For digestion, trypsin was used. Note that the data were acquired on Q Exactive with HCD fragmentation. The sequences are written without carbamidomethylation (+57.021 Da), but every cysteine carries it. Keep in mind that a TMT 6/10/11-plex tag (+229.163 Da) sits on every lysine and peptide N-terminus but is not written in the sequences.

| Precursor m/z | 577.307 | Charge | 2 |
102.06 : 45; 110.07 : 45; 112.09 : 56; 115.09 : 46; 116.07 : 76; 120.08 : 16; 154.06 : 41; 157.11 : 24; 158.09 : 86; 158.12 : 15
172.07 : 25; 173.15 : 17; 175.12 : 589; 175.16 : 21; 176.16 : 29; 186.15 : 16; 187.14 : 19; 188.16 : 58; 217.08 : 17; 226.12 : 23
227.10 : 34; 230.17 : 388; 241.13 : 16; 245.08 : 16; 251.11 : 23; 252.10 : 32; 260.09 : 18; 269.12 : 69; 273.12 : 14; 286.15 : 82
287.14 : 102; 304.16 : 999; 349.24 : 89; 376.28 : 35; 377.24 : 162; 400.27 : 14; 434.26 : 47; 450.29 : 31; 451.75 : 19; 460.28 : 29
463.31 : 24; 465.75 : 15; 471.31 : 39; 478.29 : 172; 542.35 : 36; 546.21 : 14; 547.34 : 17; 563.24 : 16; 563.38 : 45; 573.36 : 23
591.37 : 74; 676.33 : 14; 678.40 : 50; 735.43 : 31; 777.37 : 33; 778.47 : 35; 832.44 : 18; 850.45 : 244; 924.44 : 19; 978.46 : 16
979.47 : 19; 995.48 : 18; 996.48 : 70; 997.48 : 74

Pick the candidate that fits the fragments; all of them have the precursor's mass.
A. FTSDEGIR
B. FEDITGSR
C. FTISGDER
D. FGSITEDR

The peptide is FTISGDER (C). Match counts for b and y ions: 5 for A, 3 for B, 11 for C and 5 for D.

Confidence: 0.99
Fragment annotation: 102.06 is immonium E, 112.09 is immonium R-17, 120.08 is immonium F, 157.11 is y(1)-18, 158.09 is y(1)-17, 175.12 is y(1), 217.08 is internal DE-28, 230.17 is cleaved tag, 245.08 is internal DE, 260.09 is internal SGD, 273.12 is y(5)-18^2, 286.15 is y(2)-18, 287.14 is y(2)-17, 304.16 is y(2), 349.24 is a(1), 377.24 is b(1), 450.29 is a(2), 460.28 is b(2)-18, 478.29 is b(2), 546.21 is y(5)-17, 563.24 is y(5), 563.38 is a(3), 573.36 is b(3)-18, 591.37 is b(3), 676.33 is y(6), 678.40 is b(4), 735.43 is b(5), 777.37 is y(7), 832.44 is b(6)-18, 850.45 is b(6)